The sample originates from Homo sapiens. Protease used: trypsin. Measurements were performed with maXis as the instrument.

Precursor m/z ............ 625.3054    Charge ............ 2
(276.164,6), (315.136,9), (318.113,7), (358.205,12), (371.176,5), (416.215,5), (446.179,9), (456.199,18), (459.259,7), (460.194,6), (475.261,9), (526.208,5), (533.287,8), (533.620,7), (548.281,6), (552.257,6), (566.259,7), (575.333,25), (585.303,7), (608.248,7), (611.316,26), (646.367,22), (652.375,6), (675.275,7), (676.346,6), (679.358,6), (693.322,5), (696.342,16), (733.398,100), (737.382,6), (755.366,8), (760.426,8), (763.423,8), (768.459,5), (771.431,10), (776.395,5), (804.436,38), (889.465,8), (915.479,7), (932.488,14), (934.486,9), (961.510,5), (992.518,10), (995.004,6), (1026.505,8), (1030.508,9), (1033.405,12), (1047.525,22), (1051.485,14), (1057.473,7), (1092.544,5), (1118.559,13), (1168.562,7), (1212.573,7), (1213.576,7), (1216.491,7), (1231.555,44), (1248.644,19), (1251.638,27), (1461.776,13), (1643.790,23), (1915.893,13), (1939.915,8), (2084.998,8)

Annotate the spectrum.
y(2) = 276.164, b(3) = 318.113, y(6)-H2O++ = 358.205, b(4) = 446.179, y(4) = 575.333, y(5) = 646.367, b(7) = 675.275, y(6) = 733.398, y(7) = 804.436, y(8)-NH3 = 915.479, y(8) = 932.488, y(9)-NH3 = 1030.508, y(9) = 1047.525, b(10)-H2O = 1057.473, y(10) = 1118.559

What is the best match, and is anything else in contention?
MADQASAWLTR
Confidence: near certain, 99%

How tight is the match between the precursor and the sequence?
The m/z should be 625.3033 in theory, so the error is +3.3 ppm.

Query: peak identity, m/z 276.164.
The peak at m/z 276.164 is y(2): the last 2 residues (TR), charge 1+.